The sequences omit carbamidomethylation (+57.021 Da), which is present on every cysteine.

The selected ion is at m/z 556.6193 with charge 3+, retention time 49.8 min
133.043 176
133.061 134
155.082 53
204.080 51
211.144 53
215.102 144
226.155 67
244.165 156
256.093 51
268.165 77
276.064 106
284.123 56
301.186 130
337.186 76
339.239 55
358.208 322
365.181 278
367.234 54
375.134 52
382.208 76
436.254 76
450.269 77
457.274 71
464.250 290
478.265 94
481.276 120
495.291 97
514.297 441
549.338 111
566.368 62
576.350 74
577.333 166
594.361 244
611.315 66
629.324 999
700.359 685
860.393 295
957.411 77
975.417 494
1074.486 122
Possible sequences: {"INGPLVVDCAN(deam)GVGGPK": "99%"}
Modifications: deamidation on N11 | Formula: C71H118N20O24S | Protein: Phosphoacetylglucosamine mutase (SMACR_05188, A0A8S8ZSI7) | Position in protein: 210-226 | Protein's organism: Sordaria macrospora | Stretches of unproven order: I1-P4, P16-K17
Ions assigned: 133.04: immonium C(cam), 155.08: int. GP, 211.14: int. PL, 215.10: int. VD, 226.16: y2-H2O, 244.17: y2, 268.17: int. GPL, 276.06: int. DC, 301.19: y3, 358.21: y4, 365.18: b4-NH3, 367.23: int. GPLV, 375.13: int. VDC, 382.21: b4, 457.27: y5, 478.27: b5-NH3, 495.29: b5, 514.30: y6, 566.37: a6, 576.35: b6-H2O, 577.33: b6-NH3, 594.36: b6, 629.32: y7, 700.36: y8, 860.39: y9, 957.41: y10-H2O, 975.42: y10, 1074.49: y11

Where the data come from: Sample origin: Sordaria macrospora. The sample: strain: R19027 (wild type); genotype: wild type; genome: PRJNA391581; material: mycelium; time: 7 days; medium: BMM liquid medium; method: trypsin digestion, pH 8. Digestion was done with trypsin.